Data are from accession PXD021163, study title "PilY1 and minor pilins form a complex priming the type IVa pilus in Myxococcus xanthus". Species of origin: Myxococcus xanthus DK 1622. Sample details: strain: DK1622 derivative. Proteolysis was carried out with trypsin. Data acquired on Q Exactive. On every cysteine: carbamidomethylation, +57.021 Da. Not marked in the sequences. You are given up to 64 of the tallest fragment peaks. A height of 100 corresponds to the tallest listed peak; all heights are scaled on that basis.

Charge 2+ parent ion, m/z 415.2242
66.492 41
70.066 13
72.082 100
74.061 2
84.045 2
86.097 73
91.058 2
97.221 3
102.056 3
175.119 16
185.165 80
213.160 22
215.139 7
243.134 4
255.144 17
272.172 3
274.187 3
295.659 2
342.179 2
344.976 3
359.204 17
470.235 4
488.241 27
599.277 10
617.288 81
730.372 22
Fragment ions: 175.119 is y1; 272.172 is y2; 359.204 is y3; 488.241 is y4; 617.288 is y5; 730.372 is y6; 213.160 is b2; 255.144 is y2-17; 342.179 is y3-17; 470.235 is y4-18; 599.277 is y5-18; 185.165 is a2; 215.139 is int(LE-28); 243.134 is int(LE); 70.066 is Imm-P; 72.082 is Imm-V; 84.045 is Imm-E-18; 86.097 is Imm-L/I; 102.056 is Imm-E
Leading candidate: VLEESPR
Certainty: very high
Elemental formula: C35H60N10O13
Theoretical neutral mass: 828.4341 Da
Precursor mass error: -0.3 ppm
Intensity explained: 90%
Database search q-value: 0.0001
From protein: TolB protein protein (MXAN_2422, Q1D9N1)
Residues: 428-434
Organism: Myxococcus xanthus
Neutral mass: 828.434 Da
Residues whose order the peaks leave open: none